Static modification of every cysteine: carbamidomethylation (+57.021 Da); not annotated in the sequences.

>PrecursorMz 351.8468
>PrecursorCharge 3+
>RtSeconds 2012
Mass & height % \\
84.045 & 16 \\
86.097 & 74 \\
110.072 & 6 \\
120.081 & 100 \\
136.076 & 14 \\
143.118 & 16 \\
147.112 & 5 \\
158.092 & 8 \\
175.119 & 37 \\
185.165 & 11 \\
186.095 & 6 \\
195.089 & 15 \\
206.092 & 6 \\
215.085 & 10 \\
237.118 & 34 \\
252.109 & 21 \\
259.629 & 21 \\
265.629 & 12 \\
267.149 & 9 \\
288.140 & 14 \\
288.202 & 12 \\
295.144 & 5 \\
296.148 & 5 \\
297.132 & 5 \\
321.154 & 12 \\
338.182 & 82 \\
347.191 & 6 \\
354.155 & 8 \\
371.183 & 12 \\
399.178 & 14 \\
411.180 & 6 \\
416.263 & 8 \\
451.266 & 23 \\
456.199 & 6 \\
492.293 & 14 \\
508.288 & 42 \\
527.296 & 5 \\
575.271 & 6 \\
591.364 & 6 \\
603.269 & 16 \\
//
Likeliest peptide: GHGFFGLYR
Match probability: 99%
Modifications: none; Error: -0.6 ppm; Matched intensity: 68%; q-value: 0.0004; Source protein: Citrate transport protein (PSYICH_LOCUS4756, A0A9P0CRV4); Neutral mass: 1052.519 Da; Order taken from the database: G1-H2
Fragment assignments:
mz,ion
175.12,y1 +R
338.18,y2 +Y
451.27,y3 +L
508.29,y4 +G
195.09,b2 +GH
252.11,b3 +G
399.18,b4 +F
603.27,b6 +FG
158.09,y1-NH3
321.15,y2-NH3
371.18,a4
575.27,a6
267.15,int(FF-CO)
295.14,int(FF)
86.10,immonium L/I
110.07,immonium H
120.08,immonium F
136.08,immonium Y

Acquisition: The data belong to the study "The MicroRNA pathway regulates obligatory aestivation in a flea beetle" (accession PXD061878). This sample is of Psylliodes chrysocephalus origin. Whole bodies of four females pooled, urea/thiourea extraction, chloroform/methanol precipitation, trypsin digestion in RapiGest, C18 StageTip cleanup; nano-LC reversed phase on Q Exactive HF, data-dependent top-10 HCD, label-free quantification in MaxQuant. The sample: material: whole body, adult females (pool of 4). Enzyme: trypsin. Peptides were fragmented with HCD.